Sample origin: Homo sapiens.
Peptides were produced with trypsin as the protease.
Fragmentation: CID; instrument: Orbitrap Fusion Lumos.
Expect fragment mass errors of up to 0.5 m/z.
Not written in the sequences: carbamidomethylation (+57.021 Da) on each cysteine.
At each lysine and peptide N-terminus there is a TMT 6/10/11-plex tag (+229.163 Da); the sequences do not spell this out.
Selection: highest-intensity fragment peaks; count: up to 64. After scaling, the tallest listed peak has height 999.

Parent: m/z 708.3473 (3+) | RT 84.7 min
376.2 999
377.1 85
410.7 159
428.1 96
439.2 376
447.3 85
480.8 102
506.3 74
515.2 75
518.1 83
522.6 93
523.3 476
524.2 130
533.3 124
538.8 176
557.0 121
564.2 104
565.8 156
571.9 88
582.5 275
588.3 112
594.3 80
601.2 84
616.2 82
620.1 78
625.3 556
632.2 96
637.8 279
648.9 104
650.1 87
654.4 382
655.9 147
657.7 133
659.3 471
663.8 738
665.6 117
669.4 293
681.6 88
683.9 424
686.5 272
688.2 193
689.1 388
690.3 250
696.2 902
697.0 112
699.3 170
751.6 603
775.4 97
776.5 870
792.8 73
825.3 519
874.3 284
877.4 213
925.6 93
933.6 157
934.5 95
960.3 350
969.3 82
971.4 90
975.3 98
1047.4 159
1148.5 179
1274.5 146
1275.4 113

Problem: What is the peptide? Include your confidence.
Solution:
#1 VQMTSPSSTGS[Phospho]PMFK [0.95]

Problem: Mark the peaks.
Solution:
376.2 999 y_1
377.1 85 y_1 iso1
410.7 159 ?
428.1 96 ?
439.2 376 b_2-H2O or y_6-H3PO4²⁺
447.3 85 ?
480.8 102 b_7²⁺
506.3 74 y_2-NH3
515.2 75 b_8-H2O²⁺
518.1 83 ?
522.6 93 ?
523.3 476 y_2
524.2 130 ?
533.3 124 y_8-H3PO4²⁺
538.8 176 y_7²⁺
557.0 121 ?
564.2 104 ?
565.8 156 b_9-H2O²⁺
571.9 88 ?
582.5 275 y_8²⁺
588.3 112 b_3
594.3 80 b_10-H2O²⁺
601.2 84 ?
616.2 82 ?
620.1 78 ?
625.3 556 y_10-H3PO4²⁺ or y_9²⁺
632.2 96 ?
637.8 279 b_11-H3PO4²⁺
648.9 104 ?
650.1 87 ?
654.4 382 y_3
655.9 147 ?
657.7 133 ?
659.3 471 ?
663.8 738 ?
665.6 117 ?
669.4 293 ?
681.6 88 ?
683.9 424 ?
686.5 272 b_12-H3PO4²⁺
688.2 193 ?
689.1 388 b_4
690.3 250 ?
696.2 902 ?
697.0 112 ?
699.3 170 ?
751.6 603 y_4
775.4 97 ?
776.5 870 b_5
792.8 73 ?
825.3 519 ?
874.3 284 b_14²⁺
877.4 213 y_6-H3PO4
925.6 93 ?
933.6 157 ?
934.5 95 ?
960.3 350 b_7
969.3 82 ?
971.4 90 ?
975.3 98 y_6
1047.4 159 b_8
1148.5 179 b_9
1274.5 146 ?
1275.4 113 ?